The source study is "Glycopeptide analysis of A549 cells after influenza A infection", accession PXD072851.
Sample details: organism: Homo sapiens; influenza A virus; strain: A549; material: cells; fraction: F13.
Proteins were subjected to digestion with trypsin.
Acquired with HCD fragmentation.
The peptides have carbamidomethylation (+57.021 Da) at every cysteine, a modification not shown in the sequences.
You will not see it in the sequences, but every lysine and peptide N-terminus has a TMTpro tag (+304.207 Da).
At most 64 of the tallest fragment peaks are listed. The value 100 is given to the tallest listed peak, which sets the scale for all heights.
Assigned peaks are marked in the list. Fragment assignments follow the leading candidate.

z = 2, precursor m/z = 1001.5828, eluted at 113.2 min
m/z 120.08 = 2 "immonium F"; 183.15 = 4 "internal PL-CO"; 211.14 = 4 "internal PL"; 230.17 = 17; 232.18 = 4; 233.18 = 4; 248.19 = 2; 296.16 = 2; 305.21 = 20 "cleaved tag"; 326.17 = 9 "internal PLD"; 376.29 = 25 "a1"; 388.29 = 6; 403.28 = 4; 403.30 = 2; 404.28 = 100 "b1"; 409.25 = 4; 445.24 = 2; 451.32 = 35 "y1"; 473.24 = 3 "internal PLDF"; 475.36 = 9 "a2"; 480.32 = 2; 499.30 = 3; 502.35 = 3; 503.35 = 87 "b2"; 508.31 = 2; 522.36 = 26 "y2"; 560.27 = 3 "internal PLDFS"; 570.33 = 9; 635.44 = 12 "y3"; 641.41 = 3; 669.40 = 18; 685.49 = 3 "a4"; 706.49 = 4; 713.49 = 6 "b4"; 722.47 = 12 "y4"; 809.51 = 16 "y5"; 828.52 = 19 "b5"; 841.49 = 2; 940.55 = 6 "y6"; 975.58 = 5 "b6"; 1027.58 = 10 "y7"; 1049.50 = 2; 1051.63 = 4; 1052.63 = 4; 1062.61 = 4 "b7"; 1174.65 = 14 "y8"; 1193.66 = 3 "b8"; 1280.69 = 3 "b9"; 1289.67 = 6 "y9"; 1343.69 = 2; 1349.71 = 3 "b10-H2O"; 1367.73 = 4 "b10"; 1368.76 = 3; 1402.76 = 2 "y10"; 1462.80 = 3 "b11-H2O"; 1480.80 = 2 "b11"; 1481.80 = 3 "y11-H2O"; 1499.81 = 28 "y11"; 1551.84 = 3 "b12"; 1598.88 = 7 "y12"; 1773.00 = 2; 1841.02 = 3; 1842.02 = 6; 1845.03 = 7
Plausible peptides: {"VVPLDFSMSSLAK": "very high, 99%"}
Elemental formula: C79[13C]14H154N16[15N]4O25S | Mass error: +2.2 ppm | Backbone bonds with an ion: 12 of 12 | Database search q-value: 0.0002 | Neutral mass: 2001.151 Da